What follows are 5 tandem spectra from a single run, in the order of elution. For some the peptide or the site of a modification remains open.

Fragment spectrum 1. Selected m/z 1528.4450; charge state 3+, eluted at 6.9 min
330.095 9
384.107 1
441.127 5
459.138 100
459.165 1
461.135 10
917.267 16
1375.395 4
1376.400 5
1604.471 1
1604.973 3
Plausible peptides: no peptide assigned

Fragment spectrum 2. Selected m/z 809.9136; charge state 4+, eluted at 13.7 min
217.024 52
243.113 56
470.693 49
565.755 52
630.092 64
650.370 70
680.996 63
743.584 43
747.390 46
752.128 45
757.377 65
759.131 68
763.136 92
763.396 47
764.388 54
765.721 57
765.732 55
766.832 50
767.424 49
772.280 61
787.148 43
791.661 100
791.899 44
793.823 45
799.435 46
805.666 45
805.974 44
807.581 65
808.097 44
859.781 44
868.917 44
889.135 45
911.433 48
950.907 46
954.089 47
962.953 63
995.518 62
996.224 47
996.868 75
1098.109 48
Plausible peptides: no confident match

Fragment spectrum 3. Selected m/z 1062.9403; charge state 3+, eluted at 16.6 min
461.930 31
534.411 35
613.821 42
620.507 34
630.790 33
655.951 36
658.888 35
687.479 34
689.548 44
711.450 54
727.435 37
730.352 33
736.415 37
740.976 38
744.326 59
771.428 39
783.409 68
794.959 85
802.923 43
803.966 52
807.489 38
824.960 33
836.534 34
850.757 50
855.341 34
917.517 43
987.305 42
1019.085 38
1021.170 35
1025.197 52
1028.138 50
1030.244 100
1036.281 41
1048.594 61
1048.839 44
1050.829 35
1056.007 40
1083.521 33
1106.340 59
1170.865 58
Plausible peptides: no peptide assigned

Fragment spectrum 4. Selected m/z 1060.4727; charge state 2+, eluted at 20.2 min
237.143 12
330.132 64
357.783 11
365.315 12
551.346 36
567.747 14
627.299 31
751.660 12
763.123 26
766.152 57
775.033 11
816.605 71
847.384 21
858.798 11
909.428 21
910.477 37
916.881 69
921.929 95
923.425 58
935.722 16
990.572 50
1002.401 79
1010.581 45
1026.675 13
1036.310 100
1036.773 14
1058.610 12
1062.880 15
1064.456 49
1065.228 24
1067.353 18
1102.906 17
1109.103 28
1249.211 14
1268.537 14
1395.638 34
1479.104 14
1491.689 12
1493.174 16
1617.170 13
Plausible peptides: unknown

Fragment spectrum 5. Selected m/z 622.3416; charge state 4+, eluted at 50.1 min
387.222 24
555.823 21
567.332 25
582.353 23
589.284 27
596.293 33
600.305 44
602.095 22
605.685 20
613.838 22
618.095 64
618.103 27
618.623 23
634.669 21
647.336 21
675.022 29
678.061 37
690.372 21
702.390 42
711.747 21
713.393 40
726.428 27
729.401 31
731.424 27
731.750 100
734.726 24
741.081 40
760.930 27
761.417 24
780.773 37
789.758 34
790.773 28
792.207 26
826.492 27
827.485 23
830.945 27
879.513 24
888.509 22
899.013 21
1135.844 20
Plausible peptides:
#1 LRSQDLLTSLTKLSKEYGSVFT, toss-up
Peak labels:
387.222 24 unassigned
555.823 21 unassigned
567.332 25 unassigned
582.353 23 unassigned
589.284 27 unassigned
596.293 33 unassigned
600.305 44 b5
602.095 22 unassigned
605.685 20 unassigned
613.838 22 unassigned
618.095 64 precursor-NH3^4+
618.103 27 unassigned
618.623 23 unassigned
634.669 21 unassigned
647.336 21 unassigned
675.022 29 unassigned
678.061 37 unassigned
690.372 21 unassigned
702.390 42 unassigned
711.747 21 unassigned
713.393 40 b6
726.428 27 b13-H2O^2+
729.401 31 unassigned
731.424 27 unassigned
731.750 100 unassigned
734.726 24 unassigned
741.081 40 unassigned
760.930 27 unassigned
761.417 24 unassigned
780.773 37 unassigned
789.758 34 b21^3+
790.773 28 unassigned
792.207 26 unassigned
826.492 27 b7
827.485 23 unassigned
830.945 27 y15^2+
879.513 24 unassigned
888.509 22 unassigned
899.013 21 b16-NH3^2+
1135.844 20 unassigned

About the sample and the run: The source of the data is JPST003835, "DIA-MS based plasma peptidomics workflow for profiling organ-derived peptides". The sample derives from Mus musculus. The sample: material: liver; extract: endogenous peptide extract. The peptides were not produced by a protease digestion step. Data acquired on timsTOF HT.